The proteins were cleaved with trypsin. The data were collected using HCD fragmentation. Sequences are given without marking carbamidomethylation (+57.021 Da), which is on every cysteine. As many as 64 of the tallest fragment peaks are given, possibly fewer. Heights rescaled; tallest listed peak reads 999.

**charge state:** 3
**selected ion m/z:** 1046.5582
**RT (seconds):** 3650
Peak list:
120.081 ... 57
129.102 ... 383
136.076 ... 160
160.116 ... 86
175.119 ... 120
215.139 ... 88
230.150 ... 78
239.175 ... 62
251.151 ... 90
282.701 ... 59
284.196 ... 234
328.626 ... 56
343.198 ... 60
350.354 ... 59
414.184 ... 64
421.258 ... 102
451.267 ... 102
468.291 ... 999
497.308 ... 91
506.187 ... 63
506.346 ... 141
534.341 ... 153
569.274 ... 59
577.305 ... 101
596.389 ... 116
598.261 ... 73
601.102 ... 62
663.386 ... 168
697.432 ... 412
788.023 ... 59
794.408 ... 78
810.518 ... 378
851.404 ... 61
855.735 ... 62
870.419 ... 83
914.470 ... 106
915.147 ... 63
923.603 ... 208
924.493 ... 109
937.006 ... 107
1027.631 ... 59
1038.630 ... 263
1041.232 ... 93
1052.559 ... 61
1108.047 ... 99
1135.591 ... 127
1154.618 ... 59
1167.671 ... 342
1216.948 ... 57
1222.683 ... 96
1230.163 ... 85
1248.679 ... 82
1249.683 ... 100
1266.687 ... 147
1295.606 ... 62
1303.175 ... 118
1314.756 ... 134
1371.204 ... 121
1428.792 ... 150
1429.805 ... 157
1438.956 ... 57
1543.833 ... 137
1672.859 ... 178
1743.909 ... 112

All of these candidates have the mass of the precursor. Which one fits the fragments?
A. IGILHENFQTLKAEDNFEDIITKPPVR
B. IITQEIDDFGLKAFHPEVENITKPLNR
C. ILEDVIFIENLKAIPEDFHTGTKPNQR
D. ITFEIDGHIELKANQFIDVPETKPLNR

Which one? A, IGILHENFQTLKAEDNFEDIITKPPVR. Matched fragment ions of the b and y series: 22 for A, 2 for B, 3 for C and 3 for D.

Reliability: 0.99
Peak labels: [(120.081, "Imm-F"), (175.119, "y1"), (215.139, "int. TL"), (230.150, "int. TK"), (251.151, "int. LH"), (284.196, "b3"), (343.198, "int. QTL"), (421.258, "int. GILH"), (451.267, "y4-NH3"), (468.291, "y4"), (506.187, "int. EDNF"), (506.346, "a5"), (534.341, "b5"), (577.305, "b10²⁺"), (596.389, "y5"), (663.386, "b6"), (697.432, "y6"), (810.518, "y7"), (923.603, "y8"), (924.493, "b8"), (1038.630, "y9"), (1052.559, "b9"), (1108.047, "b19²⁺"), (1135.591, "b10-H2O"), (1167.671, "y10"), (1248.679, "b11-H2O"), (1249.683, "b11-H2O isotope"), (1266.687, "b11"), (1314.756, "y11"), (1371.204, "y23²⁺"), (1428.792, "y12"), (1429.805, "y12 isotope"), (1543.833, "y13"), (1672.859, "y14"), (1743.909, "y15")]